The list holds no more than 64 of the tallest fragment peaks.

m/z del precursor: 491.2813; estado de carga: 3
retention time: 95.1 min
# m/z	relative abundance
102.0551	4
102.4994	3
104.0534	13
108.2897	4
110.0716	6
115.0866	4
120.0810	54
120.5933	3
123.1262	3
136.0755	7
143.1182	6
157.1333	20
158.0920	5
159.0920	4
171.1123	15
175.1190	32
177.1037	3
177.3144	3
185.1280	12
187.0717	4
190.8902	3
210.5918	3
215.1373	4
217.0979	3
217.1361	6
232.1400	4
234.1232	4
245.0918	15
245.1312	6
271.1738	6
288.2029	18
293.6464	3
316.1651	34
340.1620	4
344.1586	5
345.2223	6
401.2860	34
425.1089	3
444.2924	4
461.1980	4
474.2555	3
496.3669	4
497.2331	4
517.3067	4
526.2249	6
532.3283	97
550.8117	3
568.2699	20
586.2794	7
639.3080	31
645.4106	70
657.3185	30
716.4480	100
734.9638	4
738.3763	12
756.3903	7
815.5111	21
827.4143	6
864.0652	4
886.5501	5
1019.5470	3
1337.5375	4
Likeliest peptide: LGEGTGAAVALMILR
ID confidence: 99%
Lower-ranked matches: none close
Modifications: none | Elemental formula: C64H114N18O19S | Intensity explained: 72% | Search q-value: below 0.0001 | Source protein: Nicotinate-nucleotide--dimethylbenzimidazole phosphoribosyltransferase (cobT, A1B2C3) | Species: Paracoccus denitrificans | Residues whose order the peaks leave open: L1-G2, E3-A7
Peak labels:
ion	m/z
Imm-E	102.0551
Imm-M	104.0534
a2	143.1182
int AL-CO	157.1333
y1-NH3	158.0920
b2	171.1123
y1	175.1190
int AL	185.1280
int GE	187.0717
int LM-CO	217.1361
int LM	245.1312
y2-NH3	271.1738
y2	288.2029
y3	401.2860
b6-H2O	497.2331
y4	532.3283
b7-H2O	568.2699
b7	586.2794
b8-H2O	639.3080
y5	645.4106
b8	657.3185
y6	716.4480
b9-H2O	738.3763
b9	756.3903
y7	815.5111
b10	827.4143
y8	886.5501

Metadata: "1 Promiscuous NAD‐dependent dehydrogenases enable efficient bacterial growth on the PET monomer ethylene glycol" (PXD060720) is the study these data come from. Species sampled: Paracoccus denitrificans SD1. Conditions of this sample: material: cells. Digestion protease: trypsin. Instrument: Orbitrap Exploris 480; fragmentation: HCD.